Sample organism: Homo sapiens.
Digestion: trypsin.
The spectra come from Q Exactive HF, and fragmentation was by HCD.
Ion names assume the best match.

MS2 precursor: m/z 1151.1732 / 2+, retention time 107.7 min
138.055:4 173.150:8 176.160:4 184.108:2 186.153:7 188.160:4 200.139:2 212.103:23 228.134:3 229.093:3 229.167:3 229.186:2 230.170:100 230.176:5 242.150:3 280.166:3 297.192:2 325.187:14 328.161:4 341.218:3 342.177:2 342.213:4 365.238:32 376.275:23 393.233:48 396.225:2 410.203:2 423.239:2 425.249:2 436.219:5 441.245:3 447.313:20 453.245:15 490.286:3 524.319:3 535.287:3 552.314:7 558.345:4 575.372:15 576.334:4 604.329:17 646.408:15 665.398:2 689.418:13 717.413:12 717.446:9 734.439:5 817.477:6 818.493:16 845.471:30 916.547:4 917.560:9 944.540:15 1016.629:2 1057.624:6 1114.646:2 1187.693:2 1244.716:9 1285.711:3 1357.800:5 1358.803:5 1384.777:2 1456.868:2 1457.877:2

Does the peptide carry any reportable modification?
Yes, it is modified: a TMT 6/10/11-plex tag on the N-terminus and a TMT 6/10/11-plex tag on K18.

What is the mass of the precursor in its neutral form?
From (m/z − 1.00728) × 2 we get 2300.332 Da.

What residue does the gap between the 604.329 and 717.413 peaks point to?
Here the gap is 113.084, a match for leucine or isoleucine (L/I) with its residue mass of 113.084.

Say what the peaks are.
y1 +K(+229.16) at 376.275 | y2 +A at 447.313 | y3 +Q at 575.372 | y4 +A at 646.408 | y5 +A at 717.446 | y6 +T at 818.493 | y7 +V at 917.560 | y8 +V at 1016.629 | y10 +GN at 1187.693 | y11 +G at 1244.716 | y12 +I at 1357.800 | y13 +V at 1456.868 | b1 +(+229.16)-Y at 393.233 | b2 +P at 490.286 | b3 +N at 604.329 | b4 +L at 717.413 | b5 +Q at 845.471 | b6 +V at 944.540 | b7 +I at 1057.624 | b8 +G at 1114.646 | b10 +GN at 1285.711 | b11 +V at 1384.777 | y3-NH3 at 558.345 | a1 at 365.238 | a3 at 576.334 | a4 at 689.418 | a5 at 817.477 | a6 at 916.547 | int(PN-CO) at 184.108 | int(NL-CO) at 200.139 | int(PN) at 212.103 | int(NL) at 228.134 | int(GGN) at 229.093 | int(LQ) at 242.150 | int(PNL) at 325.187 | int(GGNV) at 328.161 | int(LQV) at 341.218 | int(IGGN) at 342.177 | int(PNLQ) at 453.245 | int(PNLQV) at 552.314 | int(PNLQVI) at 665.398 | cleaved tag at 230.170 | y12 iso1 at 1358.803 | y13 iso1 at 1457.877

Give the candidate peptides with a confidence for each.
(+229.16)-YPNLQVIGGNVVTAAQAK(+229.16)
Probability: 99%

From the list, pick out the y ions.
y1, y2, y3, y4, y5, y6, y7, y8, y10, y11, y12 and y13.

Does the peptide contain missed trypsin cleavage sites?
No.

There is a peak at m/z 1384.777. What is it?
The annotation at m/z 1384.777 is b11, which stands for the first 11 residues (YPNLQVIGGNV), charge 1+.

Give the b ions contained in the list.
b1, b2, b3, b4, b5, b6, b7, b8, b10 and b11.